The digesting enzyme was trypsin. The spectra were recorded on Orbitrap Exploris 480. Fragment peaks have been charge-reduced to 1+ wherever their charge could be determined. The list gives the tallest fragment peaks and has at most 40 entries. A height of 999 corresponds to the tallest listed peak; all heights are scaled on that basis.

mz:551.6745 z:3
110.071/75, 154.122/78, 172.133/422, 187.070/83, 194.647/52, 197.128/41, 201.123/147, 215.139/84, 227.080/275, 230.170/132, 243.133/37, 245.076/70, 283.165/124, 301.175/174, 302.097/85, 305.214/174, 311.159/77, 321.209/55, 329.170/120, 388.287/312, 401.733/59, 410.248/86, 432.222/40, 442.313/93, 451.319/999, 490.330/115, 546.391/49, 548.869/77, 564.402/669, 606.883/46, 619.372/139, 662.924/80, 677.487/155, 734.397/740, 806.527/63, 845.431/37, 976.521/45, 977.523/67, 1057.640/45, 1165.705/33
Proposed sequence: K[TMTpro]GEDIELLK[TMTpro], 90%; or [TMTpro]-KGEDIELLK[TMTpro], 5%
Mods: a TMTpro tag on K1 and a TMTpro tag on K9
Calculated monoisotopic mass: 1652.0006 Da
Backbone bonds with an ion: 7 of 8
Observed mass: 1652.002 Da
Peak identities for the leading candidate:
  451.32 y1
  734.40 b4
  564.40 y2
  305.21 whole tag
  677.49 y3
  619.37 b3
  490.33 b2
  302.10 internal GED
  215.14 internal IE-CO
  187.07 internal GE
  245.08 internal ED
  806.53 y4
  546.39 y2-H2O
  976.52 b6
  243.13 internal IE